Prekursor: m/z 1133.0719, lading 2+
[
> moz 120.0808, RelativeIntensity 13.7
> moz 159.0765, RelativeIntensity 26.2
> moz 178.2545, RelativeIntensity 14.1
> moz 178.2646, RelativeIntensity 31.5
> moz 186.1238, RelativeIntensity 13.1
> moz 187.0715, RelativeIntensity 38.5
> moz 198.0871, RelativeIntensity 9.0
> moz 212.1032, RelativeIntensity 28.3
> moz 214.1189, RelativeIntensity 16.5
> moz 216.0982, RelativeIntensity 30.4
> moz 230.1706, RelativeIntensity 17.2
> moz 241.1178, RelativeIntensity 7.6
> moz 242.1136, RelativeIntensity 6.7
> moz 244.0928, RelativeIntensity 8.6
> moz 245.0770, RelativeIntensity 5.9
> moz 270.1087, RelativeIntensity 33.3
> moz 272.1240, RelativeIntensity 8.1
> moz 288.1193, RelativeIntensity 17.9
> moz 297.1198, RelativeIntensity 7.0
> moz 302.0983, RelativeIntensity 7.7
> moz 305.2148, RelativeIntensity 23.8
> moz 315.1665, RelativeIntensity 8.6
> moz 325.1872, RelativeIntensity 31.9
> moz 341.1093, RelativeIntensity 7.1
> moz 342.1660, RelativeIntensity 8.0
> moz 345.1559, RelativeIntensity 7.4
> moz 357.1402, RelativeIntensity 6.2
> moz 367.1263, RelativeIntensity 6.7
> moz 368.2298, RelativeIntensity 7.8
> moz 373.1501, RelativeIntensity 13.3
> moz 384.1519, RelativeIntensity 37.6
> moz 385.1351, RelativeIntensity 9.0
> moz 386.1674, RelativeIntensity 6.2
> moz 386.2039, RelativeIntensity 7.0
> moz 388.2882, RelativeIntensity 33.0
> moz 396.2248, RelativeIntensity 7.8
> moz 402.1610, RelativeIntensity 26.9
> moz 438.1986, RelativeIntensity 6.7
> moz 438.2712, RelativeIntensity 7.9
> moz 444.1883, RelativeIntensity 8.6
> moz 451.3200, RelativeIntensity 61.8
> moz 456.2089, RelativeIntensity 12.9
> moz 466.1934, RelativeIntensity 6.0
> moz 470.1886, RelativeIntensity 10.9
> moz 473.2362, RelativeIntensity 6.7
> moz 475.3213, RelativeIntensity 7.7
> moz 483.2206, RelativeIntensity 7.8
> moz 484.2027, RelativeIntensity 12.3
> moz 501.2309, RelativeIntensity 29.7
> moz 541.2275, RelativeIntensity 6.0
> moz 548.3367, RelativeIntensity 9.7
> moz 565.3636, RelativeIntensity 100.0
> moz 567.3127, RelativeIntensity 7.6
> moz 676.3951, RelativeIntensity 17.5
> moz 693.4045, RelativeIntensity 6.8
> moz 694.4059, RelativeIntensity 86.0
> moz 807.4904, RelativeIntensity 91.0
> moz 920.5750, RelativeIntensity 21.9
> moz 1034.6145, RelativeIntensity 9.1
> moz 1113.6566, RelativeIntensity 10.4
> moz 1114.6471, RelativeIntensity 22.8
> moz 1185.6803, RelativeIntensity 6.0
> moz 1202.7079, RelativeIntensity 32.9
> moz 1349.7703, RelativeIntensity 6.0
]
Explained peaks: 451.3200 is y1 +K(tmtpro), 565.3636 is y2 +N, 694.4059 is y3 +E, 807.4904 is y4 +L, 920.5750 is y5 +I, 1034.6145 is y6 +N, 1202.7079 is y8 +AP, 1349.7703 is y9 +F, 187.0715 is b2 +DA, 288.1193 is b3 +T, 402.1610 is b4 +N, 501.2309 is b5 +V, 548.3367 is y2-17, 676.3951 is y3-18, 1113.6566 is y7-18, 1114.6471 is y7-17, 1185.6803 is y8-17, 270.1087 is b3-18, 384.1519 is b4-18, 385.1351 is b4-17, 483.2206 is b5-18, 484.2027 is b5-17, 541.2275 is b6-17, 159.0765 is a2, 473.2362 is a5, 186.1238 is int. NV-28, 198.0871 is int. TN-18, 212.1032 is int. PN, 214.1189 is int. NV, 216.0982 is int. TN, 244.0928 is int. EN, 245.0770 is int. DE, 272.1240 is int. VGD, 302.0983 is int. GDE, 315.1665 is int. TNV, 325.1872 is int. PNI, 386.1674 is int. NVGD, 386.2039 is int. ATNV, 396.2248 is int. APNI, 438.2712 is int. PNIL, 567.3127 is int. PNILE, 120.0808 is imm F, 305.2148 is tag ion
Best candidate: DATNVGDEGGFAPNILENK(tmtpro)
ID confidence: confident
Monoisotopic mass: 2264.1245 Da; Precursor error: +2.1 ppm; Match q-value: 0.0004; Precursor neutral mass: 2264.129 Da; Residues the ladder does not order: D1-A2, G6-G10, A12-P13

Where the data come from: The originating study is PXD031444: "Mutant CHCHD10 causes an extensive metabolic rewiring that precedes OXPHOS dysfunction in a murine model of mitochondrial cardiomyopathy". Sample organism: Mus musculus. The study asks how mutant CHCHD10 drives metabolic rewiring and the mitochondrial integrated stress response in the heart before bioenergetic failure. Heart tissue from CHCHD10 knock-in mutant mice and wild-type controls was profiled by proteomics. The sample: material: heart. Proteins were digested with trypsin. Setup: Orbitrap Fusion Lumos, HCD.